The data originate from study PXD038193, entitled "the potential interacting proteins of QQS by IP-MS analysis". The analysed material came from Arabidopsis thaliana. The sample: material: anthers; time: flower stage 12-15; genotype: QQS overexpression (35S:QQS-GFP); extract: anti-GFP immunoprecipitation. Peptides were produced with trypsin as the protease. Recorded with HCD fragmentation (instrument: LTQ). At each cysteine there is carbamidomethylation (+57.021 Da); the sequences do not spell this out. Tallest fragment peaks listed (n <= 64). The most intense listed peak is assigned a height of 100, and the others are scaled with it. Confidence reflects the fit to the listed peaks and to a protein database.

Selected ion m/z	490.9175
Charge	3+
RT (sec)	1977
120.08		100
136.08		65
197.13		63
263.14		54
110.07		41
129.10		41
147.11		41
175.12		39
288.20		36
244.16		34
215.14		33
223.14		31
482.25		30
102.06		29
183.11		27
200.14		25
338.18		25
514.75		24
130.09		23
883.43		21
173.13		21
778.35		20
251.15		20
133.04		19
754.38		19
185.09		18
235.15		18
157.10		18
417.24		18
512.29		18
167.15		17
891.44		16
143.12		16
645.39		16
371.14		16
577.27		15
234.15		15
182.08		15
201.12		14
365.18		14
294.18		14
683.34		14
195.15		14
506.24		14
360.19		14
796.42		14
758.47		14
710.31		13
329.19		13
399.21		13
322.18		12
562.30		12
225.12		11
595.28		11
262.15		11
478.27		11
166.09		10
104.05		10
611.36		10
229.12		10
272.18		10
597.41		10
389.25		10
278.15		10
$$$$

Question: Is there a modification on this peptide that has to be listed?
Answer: No, none.

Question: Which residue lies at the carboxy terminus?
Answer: Arginine, symbol R.

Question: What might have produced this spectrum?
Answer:
1. ELSIHLSNCELR (prob. 99%)

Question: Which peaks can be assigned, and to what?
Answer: 102.06 -> a1 | 110.07 -> H immonium | 133.04 -> C(cam) immonium | 175.12 -> y1 | 215.14 -> a2 | 225.12 -> b2-H2O | 288.20 -> y2 | 338.18 -> internal SIH | 417.24 -> y3 | 506.24 -> y8-NH3^2 | 514.75 -> y8^2 | 562.30 -> b5-H2O | 577.27 -> y4 | 778.35 -> y6 | 891.44 -> y7

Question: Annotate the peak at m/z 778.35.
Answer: m/z 778.35: y6, the last 6 residues (SNCELR), charge 1+.

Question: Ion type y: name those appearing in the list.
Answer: y1, y2, y3, y4, y6, y7 and y8.

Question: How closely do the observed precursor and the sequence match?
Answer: Since the calculated m/z is 490.9172, the error works out to +0.7 ppm.